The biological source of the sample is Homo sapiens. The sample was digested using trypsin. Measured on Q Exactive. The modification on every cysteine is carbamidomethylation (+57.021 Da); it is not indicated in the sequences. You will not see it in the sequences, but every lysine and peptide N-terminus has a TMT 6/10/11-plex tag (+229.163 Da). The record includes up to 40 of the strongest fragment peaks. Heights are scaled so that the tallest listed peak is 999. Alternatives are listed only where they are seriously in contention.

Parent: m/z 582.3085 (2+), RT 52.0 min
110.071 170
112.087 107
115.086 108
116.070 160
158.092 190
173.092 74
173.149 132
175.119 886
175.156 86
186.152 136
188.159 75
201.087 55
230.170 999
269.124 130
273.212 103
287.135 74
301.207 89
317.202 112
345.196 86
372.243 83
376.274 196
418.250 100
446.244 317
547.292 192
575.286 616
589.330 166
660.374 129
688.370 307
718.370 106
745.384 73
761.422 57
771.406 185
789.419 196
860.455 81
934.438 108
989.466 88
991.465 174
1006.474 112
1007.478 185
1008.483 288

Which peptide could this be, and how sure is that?
SEELTAER
Estimated confidence: 99%
Other possibilities: none

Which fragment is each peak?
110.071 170 n/a
112.087 107 immonium R-NH3
115.086 108 n/a
116.070 160 n/a
158.092 190 y1-NH3+
173.092 74 int(TA)
173.149 132 n/a
175.119 886 y1+
175.156 86 n/a
186.152 136 n/a
188.159 75 n/a
201.087 55 int(AE)
230.170 999 intact tag
269.124 130 n/a
273.212 103 n/a
287.135 74 y2-NH3+
301.207 89 n/a
317.202 112 b1+
345.196 86 n/a
372.243 83 n/a
376.274 196 n/a
418.250 100 a2+
446.244 317 b2+
547.292 192 a3+
575.286 616 b3+
589.330 166 y5+
660.374 129 a4+
688.370 307 b4+
718.370 106 y6+
745.384 73 n/a
761.422 57 a5+
771.406 185 b5-H2O+
789.419 196 b5+
860.455 81 b6+
934.438 108 n/a
989.466 88 n/a
991.465 174 n/a
1006.474 112 n/a
1007.478 185 n/a
1008.483 288 n/a

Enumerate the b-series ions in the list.
b1, b2, b3, b4, b5 and b6.